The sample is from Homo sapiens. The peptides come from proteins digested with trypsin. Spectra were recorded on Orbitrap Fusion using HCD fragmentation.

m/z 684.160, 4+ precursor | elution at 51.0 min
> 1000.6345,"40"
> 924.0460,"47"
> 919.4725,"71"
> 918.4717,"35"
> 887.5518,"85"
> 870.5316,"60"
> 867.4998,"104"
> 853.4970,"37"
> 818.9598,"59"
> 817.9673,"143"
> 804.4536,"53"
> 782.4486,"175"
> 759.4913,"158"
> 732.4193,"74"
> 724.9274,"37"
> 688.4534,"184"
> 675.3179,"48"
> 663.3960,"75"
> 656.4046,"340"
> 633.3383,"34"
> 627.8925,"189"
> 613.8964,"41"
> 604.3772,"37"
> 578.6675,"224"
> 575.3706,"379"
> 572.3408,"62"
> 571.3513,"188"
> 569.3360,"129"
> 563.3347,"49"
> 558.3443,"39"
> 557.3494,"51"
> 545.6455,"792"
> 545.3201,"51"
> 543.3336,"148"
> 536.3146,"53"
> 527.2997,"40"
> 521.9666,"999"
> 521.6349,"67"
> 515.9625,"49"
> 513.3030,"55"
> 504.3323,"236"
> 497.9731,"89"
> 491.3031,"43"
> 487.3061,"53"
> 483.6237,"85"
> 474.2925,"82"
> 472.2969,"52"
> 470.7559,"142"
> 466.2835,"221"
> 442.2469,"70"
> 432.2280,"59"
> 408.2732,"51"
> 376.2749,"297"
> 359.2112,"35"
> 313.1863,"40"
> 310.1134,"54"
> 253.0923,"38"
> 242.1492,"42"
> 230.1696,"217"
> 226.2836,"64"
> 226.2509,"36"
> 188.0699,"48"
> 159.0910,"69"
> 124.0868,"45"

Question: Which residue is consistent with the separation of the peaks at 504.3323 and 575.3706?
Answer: Subtraction gives 71.0383, which matches the residue mass of alanine (A) (71.0371).

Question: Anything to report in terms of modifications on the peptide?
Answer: Affirmative: a TMT 6/10/11-plex tag on the N-terminus, a TMT 6/10/11-plex tag on K5 and a TMT 6/10/11-plex tag on K20.

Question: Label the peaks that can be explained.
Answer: {"y1 +K[TMT6plex]": 376.27, "y2 +Q": 504.33, "y3 +A": 575.37, "y4 +L": 688.45, "y5 +A": 759.49, "y6 +Q": 887.55, "y7 +I": 1000.63, "b2 +[TMT6plex]-SD": 432.23, "b5^2 +AAK[TMT6plex]": 466.28, "b7^2 +PL": 571.35, "b8^2 +L": 627.89, "b9^2 +G": 656.40, "b10^2 +H": 724.93, "b10^3": 483.62, "b11^2 +D": 782.45, "b11^3": 521.97, "b12^2 +A": 817.97, "b12^3": 545.65, "b13^2 +V": 867.50, "b13^3": 578.67, "b14^2 +I": 924.05, "y2-NH3": 487.31, "y3-NH3": 558.34, "int. IQ": 242.15, "int. HD": 253.09, "int. GHD": 310.11, "int. IQA": 313.19, "int. PLLGHD": 633.34, "tag ion": 230.17}

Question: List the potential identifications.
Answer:
1. [TMT6plex]-SDAAK[TMT6plex]PLLGHDAVIQALAQK[TMT6plex] - very strong

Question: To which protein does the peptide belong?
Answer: Calmodulin-regulated spectrin-associated protein 2 (CAMSAP2, Q08AD1), residues 91 to 110.

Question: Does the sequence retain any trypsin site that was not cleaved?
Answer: Zero missed sites.

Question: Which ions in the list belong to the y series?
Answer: y1, y2, y3, y4, y5, y6 and y7.